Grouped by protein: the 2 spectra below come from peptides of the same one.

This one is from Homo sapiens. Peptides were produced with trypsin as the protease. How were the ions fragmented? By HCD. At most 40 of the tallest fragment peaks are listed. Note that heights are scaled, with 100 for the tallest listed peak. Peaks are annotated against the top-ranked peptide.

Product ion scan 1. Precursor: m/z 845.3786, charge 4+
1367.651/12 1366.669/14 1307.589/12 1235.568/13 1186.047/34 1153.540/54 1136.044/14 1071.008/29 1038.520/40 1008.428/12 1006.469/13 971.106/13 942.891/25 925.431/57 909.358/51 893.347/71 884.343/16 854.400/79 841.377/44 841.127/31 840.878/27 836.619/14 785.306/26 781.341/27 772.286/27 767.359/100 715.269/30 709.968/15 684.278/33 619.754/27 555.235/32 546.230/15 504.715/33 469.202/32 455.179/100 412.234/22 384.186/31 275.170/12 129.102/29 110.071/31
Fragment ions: {"y2 +QK": 275.170, "y3 +H": 412.234, "y6 +PEE": 767.359, "y6^2": 384.186, "y7 +S": 854.400, "y8 +A": 925.431, "y9 +L": 1038.520, "y10 +D": 1153.540, "y12 +NV": 1366.669, "y18^2": 1006.469, "y19^2 +E": 1071.008, "y21^2 +TE": 1186.047, "y22^2 +V": 1235.568, "b6": 715.269, "b7 +G": 772.286, "b8 +H": 909.358, "b8^2": 455.179, "b9 +V": 1008.428, "b9^2": 504.715, "b10^2 +T": 555.235, "b11^2 +E": 619.754, "b12^2 +E": 684.278, "b14^2 +SD": 785.306, "b16^2 +SE": 893.347, "b17^2 +V": 942.891, "y1-H2O": 129.102, "b10-H2O^2": 546.230, "b16-H2O^2": 884.343, "prec-H2O^4": 840.878, "prec-NH3^4": 841.127, "immonium H": 110.071, "prec-NH3^4 13C": 841.377}
Plausible peptides:
#1 (carb)-TTSHMNGHVTEESDSEVKNVDLASPEEHQK (confident)

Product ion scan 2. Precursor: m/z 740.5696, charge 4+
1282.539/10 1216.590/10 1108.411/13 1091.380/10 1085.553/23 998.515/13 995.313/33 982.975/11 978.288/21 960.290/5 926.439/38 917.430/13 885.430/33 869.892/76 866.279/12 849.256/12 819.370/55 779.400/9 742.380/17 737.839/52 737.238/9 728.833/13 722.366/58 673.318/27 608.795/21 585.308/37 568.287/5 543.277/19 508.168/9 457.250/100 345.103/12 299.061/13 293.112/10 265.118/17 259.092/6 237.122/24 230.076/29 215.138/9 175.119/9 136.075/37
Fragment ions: {"y1 +R": 175.119, "y4 +PAN": 457.250, "y5 +Q": 585.308, "y6 +H": 722.366, "y7 +Y": 885.430, "y8 +L": 998.515, "y9 +S": 1085.553, "y9^2": 543.277, "y10 +M": 1216.590, "y10^2": 608.795, "y11^2 +E": 673.318, "y12^2 +E": 737.839, "y13^2 +Y": 819.370, "y14^2 +T": 869.892, "y15^2 +L": 926.439, "y16^2 +I": 982.975, "b2 +ND": 230.076, "b3 +D": 345.103, "b4 +Y": 508.168, "b6 +DN": 737.238, "b7 +E": 866.279, "b8 +E": 995.313, "b9 +I": 1108.411, "y5-NH3": 568.287, "y12-H2O^2": 728.833, "y15-H2O^2": 917.430, "b7-NH3": 849.256, "b8-NH3": 978.288, "b9-NH3": 1091.380, "int(LT)": 215.138, "int(TY-CO)": 237.122, "int(EE)": 259.092, "int(TY)": 265.118, "int(YE)": 293.112, "immonium Y": 136.075}
Plausible peptides:
#1 NDDYDNEEILTYEEMSLYHQPANR (confident)

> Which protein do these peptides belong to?
Protein PALS1 (PALS1, Q8N3R9).

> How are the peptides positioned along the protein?
TTSHMNGHVTEESDSEVKNVDLASPEEHQK (2-31), NDDYDNEEILTYEEMSLYHQPANR (455-478).

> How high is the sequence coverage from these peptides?
8% of the protein: 54 of 675 residues.